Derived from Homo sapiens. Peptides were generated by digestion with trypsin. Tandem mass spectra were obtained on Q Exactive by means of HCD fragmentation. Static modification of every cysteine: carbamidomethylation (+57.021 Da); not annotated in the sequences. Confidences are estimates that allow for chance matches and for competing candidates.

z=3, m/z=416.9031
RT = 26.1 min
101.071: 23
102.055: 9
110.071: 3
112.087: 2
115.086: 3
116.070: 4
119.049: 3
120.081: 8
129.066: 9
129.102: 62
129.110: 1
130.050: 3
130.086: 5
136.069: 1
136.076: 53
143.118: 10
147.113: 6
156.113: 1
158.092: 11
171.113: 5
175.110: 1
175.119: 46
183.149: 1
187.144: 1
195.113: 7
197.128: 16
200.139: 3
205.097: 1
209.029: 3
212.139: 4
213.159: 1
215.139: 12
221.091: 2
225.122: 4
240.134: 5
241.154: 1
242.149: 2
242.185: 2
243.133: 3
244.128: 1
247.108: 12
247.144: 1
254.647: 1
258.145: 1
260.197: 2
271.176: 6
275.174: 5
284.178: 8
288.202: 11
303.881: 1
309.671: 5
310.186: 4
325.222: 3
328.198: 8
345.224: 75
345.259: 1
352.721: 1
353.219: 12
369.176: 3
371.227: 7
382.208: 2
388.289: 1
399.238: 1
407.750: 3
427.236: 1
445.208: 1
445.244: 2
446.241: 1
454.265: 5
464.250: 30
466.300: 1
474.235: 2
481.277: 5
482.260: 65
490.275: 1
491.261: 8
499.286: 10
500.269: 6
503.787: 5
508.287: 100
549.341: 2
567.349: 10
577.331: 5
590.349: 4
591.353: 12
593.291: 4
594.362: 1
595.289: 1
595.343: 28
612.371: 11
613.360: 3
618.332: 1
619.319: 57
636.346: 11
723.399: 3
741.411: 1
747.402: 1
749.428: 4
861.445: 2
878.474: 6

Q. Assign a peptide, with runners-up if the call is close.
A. ELKEIQYGIR (99%)

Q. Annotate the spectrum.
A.
* 175.119 = y1
* 288.202 = y2
* 345.224 = y3
* 508.287 = y4
* 254.647 = y4 2+
* 636.346 = y5
* 749.428 = y6
* 878.474 = y7
* 503.787 = y8 2+
* 243.133 = b2
* 371.227 = b3
* 500.269 = b4
* 613.360 = b5
* 741.411 = b6
* 158.092 = y1-NH3
* 271.176 = y2-NH3
* 328.198 = y3-NH3
* 490.275 = y4-H2O
* 491.261 = y4-NH3
* 619.319 = y5-NH3
* 861.445 = y7-NH3
* 225.122 = b2-H2O
* 353.219 = b3-H2O
* 482.260 = b4-H2O
* 595.343 = b5-H2O
* 723.399 = b6-H2O
* 102.055 = a1
* 215.139 = a2
* 143.118 = internal GI-CO
* 171.113 = internal GI
* 221.091 = internal YG
* 240.134 = internal KE-H2O
* 242.149 = internal IQ
* 242.185 = internal LK
* 258.145 = internal KE
* 499.286 = internal KEIQ
* 101.071 = immonium Q
* 112.087 = immonium R-NH3
* 136.076 = immonium Y

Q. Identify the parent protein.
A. Branched-chain-amino-acid aminotransferase, mitochondrial (BCAT2, O15382), residues 375 to 384.

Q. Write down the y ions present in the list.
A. y1, y2, y3, y4, y5, y6, y7 and y8.

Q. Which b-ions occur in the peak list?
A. b2, b3, b4, b5 and b6.